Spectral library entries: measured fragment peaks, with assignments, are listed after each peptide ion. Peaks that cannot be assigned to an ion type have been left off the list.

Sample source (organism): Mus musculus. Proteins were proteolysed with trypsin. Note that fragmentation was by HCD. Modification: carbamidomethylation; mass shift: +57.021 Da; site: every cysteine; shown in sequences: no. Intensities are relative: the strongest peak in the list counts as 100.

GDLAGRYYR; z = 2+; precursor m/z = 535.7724
112.087 / 8 <imm. R-NH3>
136.076 / 8 <imm. Y>
157.134 / 9 <int. LA-CO>
158.092 / 7 <y1-NH3>
173.056 / 6 <b2>
175.119 / 33 <y1>
185.129 / 5 <int. LA>
201.123 / 10 <int. DL-CO>
229.118 / 6 <int. DL>
258.145 / 4 <a3>
286.140 / 16 <b3>
338.182 / 5 <y2>
393.206 / 5 <y6 2+>
441.235 / 6 <y7-NH3 2+>
449.748 / 100 <y7 2+>
501.245 / 9 <y3>
697.341 / 38 <y5-NH3>
768.379 / 45 <y6-NH3>
Conf.: 99%

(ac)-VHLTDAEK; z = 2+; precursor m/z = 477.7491
102.056 / 11 <imm. E>
110.072 / 100 <imm. H>
114.092 / 9 <a1>
129.103 / 32 <y1-H2O>
130.087 / 38 <y1-NH3>
147.113 / 32 <y1>
201.088 / 6 <int. AE>
217.082 / 3 <int. TD>
251.150 / 24 <a2>
258.145 / 14 <y2-H2O>
261.135 / 3 <b2-H2O>
276.156 / 6 <y2>
279.146 / 47 <b2>
288.119 / 3 <int. TDA>
330.166 / 3 <y3-NH3>
347.193 / 13 <y3>
392.229 / 9 <b3>
401.203 / 3 <int. LTDA>
407.209 / 18 <y7 2+>
462.219 / 7 <y4>
467.225 / 9 <int. HLTD>
493.277 / 3 <b4>
563.266 / 14 <y5>
590.294 / 5 <b5-H2O>
608.302 / 10 <b5>
676.354 / 12 <y6>
679.344 / 2 <b6>
Conf.: 99%

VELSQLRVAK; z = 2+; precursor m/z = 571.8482
101.071 / 15 <imm. Q>
102.055 / 15 <imm. E>
129.102 / 14 <y1-H2O>
130.086 / 25 <y1-NH3>
147.113 / 17 <y1>
201.124 / 100 <a2>
216.098 / 9 <int. SQ>
218.150 / 10 <y2>
229.118 / 96 <b2>
317.218 / 3 <y3>
329.183 / 4 <int. LSQ>
342.203 / 4 <b3>
401.251 / 9 <y7 2+>
457.792 / 11 <y8 2+>
473.318 / 10 <y4>
522.313 / 5 <y9 2+>
586.404 / 15 <y5>
697.435 / 5 <y6-NH3>
714.461 / 15 <y6>
784.466 / 14 <y7-NH3>
801.494 / 82 <y7>
896.568 / 4 <y8-H2O>
897.547 / 12 <y8-NH3>
914.578 / 73 <y8>
996.586 / 4 <b9>
1025.614 / 3 <y9-H2O>
1043.617 / 17 <y9>
Conf.: 99%

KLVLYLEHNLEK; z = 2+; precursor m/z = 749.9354
101.108 / 9 <a1>
102.055 / 6 <imm. E>
110.072 / 21 <imm. H>
129.102 / 100 <y1-H2O>
130.086 / 17 <y1-NH3>
136.076 / 16 <imm. Y>
147.113 / 20 <y1>
185.165 / 12 <int. LV-CO>
213.159 / 13 <int. LV>
214.191 / 7 <a2>
224.175 / 12 <b2-H2O>
225.159 / 8 <b2-NH3>
242.186 / 8 <b2>
252.108 / 10 <int. HN>
258.144 / 23 <y2-H2O>
276.155 / 7 <y2>
277.154 / 7 <int. LY>
313.259 / 7 <a3>
323.243 / 15 <b3-H2O>
341.254 / 11 <b3>
381.151 / 6 <int. EHN>
494.235 / 14 <int. LEHN>
503.282 / 11 <y4>
555.818 / 7 <b9 2+>
640.340 / 18 <y5>
769.382 / 9 <y6>
882.466 / 10 <y7>
1045.532 / 16 <y8>
1158.615 / 11 <y9>
1257.684 / 7 <y10>
Conf.: 99%